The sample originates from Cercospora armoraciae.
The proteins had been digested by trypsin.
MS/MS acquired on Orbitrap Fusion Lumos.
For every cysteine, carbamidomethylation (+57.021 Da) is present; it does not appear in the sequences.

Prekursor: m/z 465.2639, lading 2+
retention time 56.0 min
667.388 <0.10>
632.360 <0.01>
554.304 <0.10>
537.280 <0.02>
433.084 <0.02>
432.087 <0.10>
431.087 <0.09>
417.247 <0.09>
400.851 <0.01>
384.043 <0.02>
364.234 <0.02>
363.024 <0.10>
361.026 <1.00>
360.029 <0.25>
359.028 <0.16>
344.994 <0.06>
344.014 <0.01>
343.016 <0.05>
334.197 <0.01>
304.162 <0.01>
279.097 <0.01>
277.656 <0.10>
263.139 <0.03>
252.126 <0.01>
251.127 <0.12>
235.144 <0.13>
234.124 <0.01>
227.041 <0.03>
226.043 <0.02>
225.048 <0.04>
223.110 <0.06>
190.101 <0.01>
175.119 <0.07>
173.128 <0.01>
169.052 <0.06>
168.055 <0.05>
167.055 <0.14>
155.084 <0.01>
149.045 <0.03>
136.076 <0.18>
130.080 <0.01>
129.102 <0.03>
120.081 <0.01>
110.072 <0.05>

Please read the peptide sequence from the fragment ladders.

The precursor ion at m/z 465.2639 carries charge 2+, so its neutral mass is 928.513 Da.

y series, C-terminal end first, starting from the mass of water plus a proton (19.018):
y1 175.119: +156.101 = R
y2 304.162: +129.043 = E
y3 417.247: +113.085 = L/I
y4 554.304: +137.057 = H
y5 667.388: +113.084 = L/I
Interval from the last y ion to the full peptide (MH+): 262.13 = a gap that fits V + Y (order open)

So far the sequence reads <gap 262.13>LHLER, with masses in place of the unread parts. Each L may be isoleucine.

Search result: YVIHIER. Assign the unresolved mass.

262.13 = YV (calculated 262.132)
The peptide's calculated mass is 928.513 Da.

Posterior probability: 0.95
Assigned peaks: 110.072 -> immonium H | 136.076 -> immonium Y | 175.119 -> y1 | 235.144 -> a2 | 263.139 -> b2 | 277.656 -> y4^2+ | 304.162 -> y2 | 334.197 -> y5^2+ | 364.234 -> int IHI | 417.247 -> y3 | 537.280 -> y4-17 | 554.304 -> y4 | 667.388 -> y5